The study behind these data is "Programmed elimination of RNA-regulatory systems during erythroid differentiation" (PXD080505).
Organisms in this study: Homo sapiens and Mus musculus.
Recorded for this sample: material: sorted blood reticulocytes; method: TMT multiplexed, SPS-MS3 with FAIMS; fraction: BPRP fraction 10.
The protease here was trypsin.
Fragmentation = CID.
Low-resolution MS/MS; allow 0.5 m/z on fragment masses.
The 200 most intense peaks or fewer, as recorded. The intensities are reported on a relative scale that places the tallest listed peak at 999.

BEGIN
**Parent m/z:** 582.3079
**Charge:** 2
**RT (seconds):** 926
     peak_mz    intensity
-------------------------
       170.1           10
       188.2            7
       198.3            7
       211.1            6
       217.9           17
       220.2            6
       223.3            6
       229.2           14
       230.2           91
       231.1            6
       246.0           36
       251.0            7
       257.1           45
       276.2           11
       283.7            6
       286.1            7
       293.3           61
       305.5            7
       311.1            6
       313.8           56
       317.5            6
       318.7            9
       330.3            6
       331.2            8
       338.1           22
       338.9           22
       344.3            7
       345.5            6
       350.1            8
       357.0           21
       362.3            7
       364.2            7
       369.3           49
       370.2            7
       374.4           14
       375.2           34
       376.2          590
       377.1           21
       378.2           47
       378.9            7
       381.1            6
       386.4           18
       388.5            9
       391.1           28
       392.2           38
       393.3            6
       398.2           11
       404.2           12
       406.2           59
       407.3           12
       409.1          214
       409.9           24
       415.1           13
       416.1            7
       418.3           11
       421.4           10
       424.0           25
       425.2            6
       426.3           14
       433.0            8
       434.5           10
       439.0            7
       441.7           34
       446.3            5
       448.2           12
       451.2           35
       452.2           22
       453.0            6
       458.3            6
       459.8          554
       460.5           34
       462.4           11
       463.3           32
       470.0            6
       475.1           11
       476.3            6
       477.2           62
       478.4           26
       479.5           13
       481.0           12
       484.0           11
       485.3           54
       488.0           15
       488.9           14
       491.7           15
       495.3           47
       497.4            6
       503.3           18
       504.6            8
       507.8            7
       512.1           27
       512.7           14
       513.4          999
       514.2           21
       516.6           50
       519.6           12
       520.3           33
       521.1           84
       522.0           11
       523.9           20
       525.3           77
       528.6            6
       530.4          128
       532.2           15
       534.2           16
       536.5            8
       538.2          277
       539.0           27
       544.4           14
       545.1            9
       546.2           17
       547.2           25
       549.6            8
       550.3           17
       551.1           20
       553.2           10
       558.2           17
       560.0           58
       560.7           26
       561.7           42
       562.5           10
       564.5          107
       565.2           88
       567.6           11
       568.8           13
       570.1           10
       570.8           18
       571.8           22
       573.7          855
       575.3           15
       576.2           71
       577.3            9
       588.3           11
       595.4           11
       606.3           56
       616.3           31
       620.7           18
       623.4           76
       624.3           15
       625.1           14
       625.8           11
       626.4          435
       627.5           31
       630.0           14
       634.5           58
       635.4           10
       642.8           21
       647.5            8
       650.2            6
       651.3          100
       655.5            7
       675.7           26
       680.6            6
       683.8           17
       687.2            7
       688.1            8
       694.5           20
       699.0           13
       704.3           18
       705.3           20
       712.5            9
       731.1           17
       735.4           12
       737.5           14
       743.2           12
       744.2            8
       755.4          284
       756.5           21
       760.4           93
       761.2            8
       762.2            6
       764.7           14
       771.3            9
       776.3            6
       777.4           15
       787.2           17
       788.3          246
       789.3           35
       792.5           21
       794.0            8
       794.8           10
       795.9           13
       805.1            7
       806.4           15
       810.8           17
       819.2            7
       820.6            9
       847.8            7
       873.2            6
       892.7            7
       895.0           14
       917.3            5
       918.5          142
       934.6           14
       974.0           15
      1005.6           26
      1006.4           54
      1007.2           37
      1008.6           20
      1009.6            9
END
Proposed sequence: NMYELHK[TMT6plex] 99%
Theoretical neutral mass: 1162.6008 Da | Precursor mass error: +0.4 ppm | Explained intensity: 61% | Bond coverage: 6 of 6 | Neutral mass: 1162.601 Da | Order taken from the database: none
Interpreted peaks: 376.2 = y1; 513.4 = y2; 626.4 = y3; 755.4 = y4; 918.5 = y5; 459.8 = y5^2+; 525.3 = y6^2+; 246.0 = b2; 409.1 = b3; 538.2 = b4; 651.3 = b5; 788.3 = b6; 495.3 = y2-H2O; 391.1 = b3-H2O; 392.2 = b3-NH3; 521.1 = b4-NH3; 760.4 = a6; 573.7 = p-H2O^2+; 377.1 = y1 iso1; 393.3 = b3-NH3 iso1; 514.2 = y2 iso1; 522.0 = b4-NH3 iso1; 539.0 = b4 iso1; 627.5 = y3 iso1; 756.5 = y4 iso1; 789.3 = b6 iso1